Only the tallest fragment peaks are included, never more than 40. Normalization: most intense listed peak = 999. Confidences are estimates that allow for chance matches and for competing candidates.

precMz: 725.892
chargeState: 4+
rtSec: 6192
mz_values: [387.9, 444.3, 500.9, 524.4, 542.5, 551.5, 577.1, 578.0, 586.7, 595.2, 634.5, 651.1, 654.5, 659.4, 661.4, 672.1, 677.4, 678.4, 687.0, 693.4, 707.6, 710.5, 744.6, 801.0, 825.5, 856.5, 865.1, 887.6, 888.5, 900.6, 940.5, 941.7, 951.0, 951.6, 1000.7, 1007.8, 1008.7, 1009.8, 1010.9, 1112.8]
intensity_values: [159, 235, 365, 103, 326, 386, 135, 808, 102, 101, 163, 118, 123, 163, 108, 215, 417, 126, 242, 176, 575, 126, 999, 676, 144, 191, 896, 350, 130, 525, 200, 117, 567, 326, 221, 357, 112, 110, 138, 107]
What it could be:
* (tmtpro)-AISTPIITAQLDK(tmtpro)DDDADYAR: 99%
PTMs: a TMTpro tag on the N-terminus and a TMTpro tag on K13; Backbone bonds with an ion: 12 of 20; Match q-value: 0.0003; From protein: DNA-directed RNA polymerase III subunit RPC1 (POLR3A, O14802); Species: Homo sapiens; Measured neutral mass: 2899.539 Da; Stretches of unproven order: A1-T4, P5-I6, D16-A17, D18-R21
Peak labels: y4 at 524.4; y12^3+ at 577.1; y14^3+ at 634.5; b10^2+ at 651.1; b4-H2O at 659.4; y15^3+ at 672.1; b4 at 677.4; b4 13C at 678.4; y9^2+ at 687.0; y6-NH3 at 693.4; b11^2+ at 707.6; y6 at 710.5; y10^2+ at 744.6; y11^2+ at 801.0; y7 at 825.5; y12^2+ at 865.1; b6 at 887.6; b6 13C at 888.5; y13^2+ at 900.6; y8 at 940.5; y14^2+ at 951.0; b7 at 1000.7; y15^2+ at 1007.8; y17^2+ at 1112.8

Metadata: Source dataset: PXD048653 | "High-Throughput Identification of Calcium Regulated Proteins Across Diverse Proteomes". Sample organism: Homo sapiens. The protein sample was treated with trypsin for digestion. Run on Orbitrap Eclipse, fragmented with CID. Fragments were measured at unit resolution, so match them within 0.5 m/z.